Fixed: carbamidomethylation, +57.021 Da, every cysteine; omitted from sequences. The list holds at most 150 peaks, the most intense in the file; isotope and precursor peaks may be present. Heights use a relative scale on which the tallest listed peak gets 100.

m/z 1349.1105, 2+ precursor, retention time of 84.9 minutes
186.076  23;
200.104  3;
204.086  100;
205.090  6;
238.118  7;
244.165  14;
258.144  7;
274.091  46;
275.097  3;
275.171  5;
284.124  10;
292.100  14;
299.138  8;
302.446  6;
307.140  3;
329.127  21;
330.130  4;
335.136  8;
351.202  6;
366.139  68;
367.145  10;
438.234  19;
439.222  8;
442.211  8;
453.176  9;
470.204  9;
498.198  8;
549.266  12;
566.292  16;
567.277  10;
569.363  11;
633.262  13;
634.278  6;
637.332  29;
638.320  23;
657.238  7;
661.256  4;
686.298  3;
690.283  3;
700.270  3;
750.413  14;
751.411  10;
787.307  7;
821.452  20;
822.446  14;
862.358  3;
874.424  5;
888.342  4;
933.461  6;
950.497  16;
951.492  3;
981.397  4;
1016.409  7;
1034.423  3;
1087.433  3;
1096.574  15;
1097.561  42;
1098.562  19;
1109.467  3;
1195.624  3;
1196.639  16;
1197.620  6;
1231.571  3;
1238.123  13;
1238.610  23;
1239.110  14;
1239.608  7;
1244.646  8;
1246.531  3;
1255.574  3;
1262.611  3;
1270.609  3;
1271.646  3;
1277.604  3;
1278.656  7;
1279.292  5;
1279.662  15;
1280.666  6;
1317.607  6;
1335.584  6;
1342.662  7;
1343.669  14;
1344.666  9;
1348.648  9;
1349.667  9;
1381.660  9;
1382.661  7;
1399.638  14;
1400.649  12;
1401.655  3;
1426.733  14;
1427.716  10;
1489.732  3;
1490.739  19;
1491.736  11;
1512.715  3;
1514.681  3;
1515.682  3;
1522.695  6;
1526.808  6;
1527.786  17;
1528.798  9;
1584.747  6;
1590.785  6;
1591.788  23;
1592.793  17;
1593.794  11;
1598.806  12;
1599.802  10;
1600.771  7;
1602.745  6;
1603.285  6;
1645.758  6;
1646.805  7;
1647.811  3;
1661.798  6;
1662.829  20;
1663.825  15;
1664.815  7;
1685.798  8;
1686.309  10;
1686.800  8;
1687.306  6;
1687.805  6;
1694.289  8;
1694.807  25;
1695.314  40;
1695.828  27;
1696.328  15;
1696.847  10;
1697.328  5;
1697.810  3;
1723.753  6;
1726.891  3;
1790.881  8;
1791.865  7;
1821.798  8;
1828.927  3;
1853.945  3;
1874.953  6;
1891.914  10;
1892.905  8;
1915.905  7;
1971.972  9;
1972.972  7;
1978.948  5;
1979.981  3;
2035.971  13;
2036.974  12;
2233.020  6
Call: YYGGGYGSTQATFM(+15.99)VFQ(+0.98)ALAQYQK as its M+1 isotope (0.90)
Modifications: oxidation on M14 and deamidation on Q17 | Explained intensity: 42% | Observed mass: 2696.206 Da (M+1 peak) | Residues the ladder does not order: Y1-G5, Q23-K24
Identified fragments:
- 258.144: y2-NH3
- 275.171: y2
- 299.138: a2
- 335.136: int(YGGG)
- 366.139: b3-H2O
- 367.145: b3-H2O M+1
- 438.234: y3
- 470.204: a5
- 498.198: b5
- 549.266: y4-NH3
- 566.292: y4
- 637.332: y5
- 661.256: b6
- 700.270: b7-H2O
- 750.413: y6
- 751.411: y6 M+1
- 787.307: b8-H2O
- 821.452: y7
- 888.342: b9-H2O
- 933.461: y8-NH3
- 950.497: y8
- 951.492: y8 M+1
- 1016.409: b10-H2O
- 1034.423: b10
- 1087.433: b11-H2O
- 1097.561: y9
- 1098.562: y9 M+1
- 1196.639: y10
- 1279.662: y11-CH4SO
- 1280.666: y11-CH4SO M+1
- 1335.584: b13-H2O
- 1343.669: y11
- 1344.666: y11 M+1
- 1426.733: y12-CH4SO
- 1490.739: y12
- 1491.736: y12 M+1
- 1527.786: y13-CH4SO
- 1528.798: y13-CH4SO M+1
- 1591.788: y13
- 1592.793: y13 M+1
- 1593.794: y13 M+2
- 1662.829: y14
- 1663.825: y14 M+1
- 1664.815: y14 M+2
- 1726.891: y15-CH4SO
- 1790.881: y15
- 1891.914: y16
- 1892.905: y16 M+1
- 1971.972: y18-CH4SO
- 1972.972: y18-CH4SO M+1
- 1978.948: y17
- 2035.971: y18
- 2036.974: y18 M+1

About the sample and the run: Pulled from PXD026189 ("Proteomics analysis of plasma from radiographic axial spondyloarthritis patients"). The sample originates from Homo sapiens. Proteins were subjected to digestion with trypsin. Acquisition was done on Q Exactive HF.